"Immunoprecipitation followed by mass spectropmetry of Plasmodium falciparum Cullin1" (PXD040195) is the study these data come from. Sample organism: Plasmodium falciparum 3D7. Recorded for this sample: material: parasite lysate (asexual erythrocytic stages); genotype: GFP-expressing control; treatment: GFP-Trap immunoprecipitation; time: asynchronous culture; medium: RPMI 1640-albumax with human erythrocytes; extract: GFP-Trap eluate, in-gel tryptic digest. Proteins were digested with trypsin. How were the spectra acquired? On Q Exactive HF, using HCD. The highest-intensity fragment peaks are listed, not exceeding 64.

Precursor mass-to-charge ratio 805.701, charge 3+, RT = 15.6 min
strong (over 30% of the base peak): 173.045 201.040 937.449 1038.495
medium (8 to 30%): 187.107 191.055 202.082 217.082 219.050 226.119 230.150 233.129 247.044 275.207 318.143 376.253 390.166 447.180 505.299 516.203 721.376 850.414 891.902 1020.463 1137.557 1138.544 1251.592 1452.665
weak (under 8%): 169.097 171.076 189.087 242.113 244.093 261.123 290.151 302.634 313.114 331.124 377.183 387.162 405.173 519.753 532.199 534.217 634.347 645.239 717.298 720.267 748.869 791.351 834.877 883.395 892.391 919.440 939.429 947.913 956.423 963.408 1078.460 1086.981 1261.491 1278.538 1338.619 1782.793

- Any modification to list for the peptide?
  No reportable modification.

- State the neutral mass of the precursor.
  2414.081 Da, where the mass equals 3 times (m/z − 1.00728).

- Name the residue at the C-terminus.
  K (lysine).

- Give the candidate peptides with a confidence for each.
  VSGPYENSENSNVTSESEETKK [almost certain]

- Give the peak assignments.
  y9 at 1038.495, y8 at 937.449, y6 at 721.376, y7 at 850.414, internal-PY-CO at 233.129, internal-NS at 202.082, y10 at 1137.557, y3 at 376.253, internal-SE at 217.082, y11 at 1251.592, y13 at 1452.665, y16 2+ at 891.902, y4 at 505.299, internal-PYE at 390.166, b2 at 187.107, internal-TK at 230.150, b3-H2O at 226.119, y2 at 275.207, internal-GPY at 318.143, internal-PY at 261.123, y9 2+ at 519.753, y12 at 1338.619, y8-H2O at 919.440, internal-TS at 189.087, y17 2+ at 956.423, b2-H2O at 169.097, internal-ENS at 331.124, internal-SGP at 242.113, internal-ENS-H2O at 313.114, y14 2+ at 791.351, internal-SGPY at 405.173, y15 2+ at 834.877, b9 at 963.408, y16-NH3 2+ at 883.395, b12-NH3 at 1261.491, internal-EN at 244.093, y5 at 634.347, y17-NH3 2+ at 947.913, b12 at 1278.538, y16 at 1782.793, internal-TS-H2O at 171.076

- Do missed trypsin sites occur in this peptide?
  Uncut after K21; total 1.

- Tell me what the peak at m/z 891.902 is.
  The peak at m/z 891.902 is y16 2+: the last 16 residues (NSENSNVTSESEETKK), charge 2+.

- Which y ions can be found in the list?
  y2, y3, y4, y5, y6, y7, y8, y9, y10, y11, y12, y13, y14, y15, y16 and y17.